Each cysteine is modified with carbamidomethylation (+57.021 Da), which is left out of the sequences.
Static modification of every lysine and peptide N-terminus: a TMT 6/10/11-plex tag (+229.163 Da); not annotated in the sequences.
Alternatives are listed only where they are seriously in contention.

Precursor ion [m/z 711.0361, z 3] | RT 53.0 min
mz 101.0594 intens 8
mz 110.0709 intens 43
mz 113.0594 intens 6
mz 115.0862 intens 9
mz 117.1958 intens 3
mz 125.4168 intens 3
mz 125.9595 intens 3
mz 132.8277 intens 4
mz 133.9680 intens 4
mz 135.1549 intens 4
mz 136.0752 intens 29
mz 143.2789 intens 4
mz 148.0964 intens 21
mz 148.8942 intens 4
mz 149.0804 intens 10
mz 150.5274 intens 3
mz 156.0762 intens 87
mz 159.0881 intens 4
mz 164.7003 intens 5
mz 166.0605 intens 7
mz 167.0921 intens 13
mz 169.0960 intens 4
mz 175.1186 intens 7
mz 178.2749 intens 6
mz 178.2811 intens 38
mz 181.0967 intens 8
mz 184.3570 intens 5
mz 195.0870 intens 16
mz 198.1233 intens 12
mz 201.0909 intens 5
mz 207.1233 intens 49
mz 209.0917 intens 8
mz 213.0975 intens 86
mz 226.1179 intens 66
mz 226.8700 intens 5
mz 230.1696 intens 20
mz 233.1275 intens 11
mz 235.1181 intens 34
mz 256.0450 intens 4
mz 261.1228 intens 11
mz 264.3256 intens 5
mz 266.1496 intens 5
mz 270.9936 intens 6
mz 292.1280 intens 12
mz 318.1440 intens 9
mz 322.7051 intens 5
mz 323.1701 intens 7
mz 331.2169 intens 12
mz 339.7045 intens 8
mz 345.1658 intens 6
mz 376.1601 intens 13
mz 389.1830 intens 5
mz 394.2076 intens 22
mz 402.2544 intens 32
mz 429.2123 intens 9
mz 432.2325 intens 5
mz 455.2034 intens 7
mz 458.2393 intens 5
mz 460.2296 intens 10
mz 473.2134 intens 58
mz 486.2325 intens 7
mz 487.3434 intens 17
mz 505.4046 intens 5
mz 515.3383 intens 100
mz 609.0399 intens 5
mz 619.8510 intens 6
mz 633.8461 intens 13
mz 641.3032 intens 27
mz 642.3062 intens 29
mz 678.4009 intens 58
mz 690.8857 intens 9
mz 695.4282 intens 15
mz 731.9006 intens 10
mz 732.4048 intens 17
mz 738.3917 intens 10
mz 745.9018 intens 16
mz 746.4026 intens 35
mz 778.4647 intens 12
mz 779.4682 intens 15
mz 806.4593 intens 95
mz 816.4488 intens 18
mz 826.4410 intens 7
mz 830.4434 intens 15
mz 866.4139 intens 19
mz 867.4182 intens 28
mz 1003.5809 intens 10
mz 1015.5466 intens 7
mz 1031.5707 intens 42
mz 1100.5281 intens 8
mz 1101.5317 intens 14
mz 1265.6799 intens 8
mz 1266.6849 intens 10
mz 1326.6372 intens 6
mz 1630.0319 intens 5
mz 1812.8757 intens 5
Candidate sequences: {"TAIYQPQPHPQPAPYGH": "99%"}
Formula: C96[13C]4H144N25[15N]O26
Monoisotopic mass: 2130.0850 Da
Bond coverage: 12 of 16
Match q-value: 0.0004
Neutral mass: 2130.086 Da
Specificity: one end was not made by the enzyme
Matched peaks: 156.0762 is y1 +H, 213.0975 is y2 +G, 376.1601 is y3 +Y, 473.2134 is y4 +P, 641.3032 is y6 +PA, 866.4139 is y8 +PQ, 1100.5281 is y10 +PH, 331.2169 is b1 +T, 402.2544 is b2 +A, 515.3383 is b3 +I, 678.4009 is b4 +Y, 806.4593 is b5 +Q, 1031.5707 is b7 +PQ, 1265.6799 is b9 +PH, 745.9018 is b11^2 +PQ, 195.0870 is y2-H2O, 455.2034 is y4-H2O, 487.3434 is a3, 778.4647 is a5, 1003.5809 is a7, 169.0960 is internal PA, 198.1233 is internal QP-CO, 207.1233 is internal PH-CO, 226.1179 is internal QP, 233.1275 is internal PY-CO, 235.1181 is internal PH, 261.1228 is internal PY, 266.1496 is internal PAP, 292.1280 is internal YQ, 318.1440 is internal PYG, 323.1701 is internal PQP, 389.1830 is internal YQP, 394.2076 is internal PQPA, 429.2123 is internal PAPY, 460.2296 is internal PQPH, 486.2325 is internal PAPYG, 110.0709 is immonium H, 136.0752 is immonium Y, 230.1696 is cleaved tag, 1266.6849 is b9 isotope

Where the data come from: The study's record names Canis lupus familiaris and Angiostrongylus vasorum. Cleavage enzyme: trypsin. MS/MS on Orbitrap Fusion Lumos, fragmentation by HCD.